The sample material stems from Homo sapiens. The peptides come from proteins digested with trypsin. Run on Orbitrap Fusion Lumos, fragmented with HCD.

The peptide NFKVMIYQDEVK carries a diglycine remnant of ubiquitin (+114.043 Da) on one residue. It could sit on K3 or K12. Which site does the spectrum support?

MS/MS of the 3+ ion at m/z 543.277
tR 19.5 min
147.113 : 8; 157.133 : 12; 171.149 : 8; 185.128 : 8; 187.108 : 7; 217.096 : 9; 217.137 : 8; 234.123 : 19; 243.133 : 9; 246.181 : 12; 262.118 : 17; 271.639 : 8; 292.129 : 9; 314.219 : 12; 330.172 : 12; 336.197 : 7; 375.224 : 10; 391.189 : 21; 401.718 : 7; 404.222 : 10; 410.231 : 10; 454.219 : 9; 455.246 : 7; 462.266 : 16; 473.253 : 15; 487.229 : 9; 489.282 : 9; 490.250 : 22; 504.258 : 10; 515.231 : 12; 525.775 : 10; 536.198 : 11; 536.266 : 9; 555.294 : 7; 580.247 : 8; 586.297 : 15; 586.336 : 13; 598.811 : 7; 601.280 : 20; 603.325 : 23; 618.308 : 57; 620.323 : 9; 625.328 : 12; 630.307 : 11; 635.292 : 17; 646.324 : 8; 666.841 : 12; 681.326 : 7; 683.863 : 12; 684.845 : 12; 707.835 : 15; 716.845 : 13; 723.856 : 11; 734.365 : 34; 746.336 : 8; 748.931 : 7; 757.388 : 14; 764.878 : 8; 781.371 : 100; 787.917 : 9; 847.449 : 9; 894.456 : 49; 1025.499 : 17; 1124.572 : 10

ion(s): y5 at 618.308, y6 at 781.371 and y7 at 894.456 | fits: K3 | does not fit: K12. Site: K3. Peptide: NFK[+114.0429]VMIYQDEVK.

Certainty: near certain
Fragment assignments:
y1 147.113
y2 246.181
y3 375.224
y4 490.250
y5 618.308
y6 781.371
y6^2 391.189
y7 894.456
y8 1025.499
y9 1124.572
y11^2 757.388
b2 262.118
b3 504.258
b4 603.325
b5 734.365
b6 847.449
y5-17 601.280
b3-17 487.229
b4-17 586.297
a2 234.123
int YQ 292.129
int K[+114.0429]VM 473.253
int FK[+114.0429]V 489.282
int YQDE 536.198
int K[+114.0429]VMI 586.336
int FK[+114.0429]VM 620.323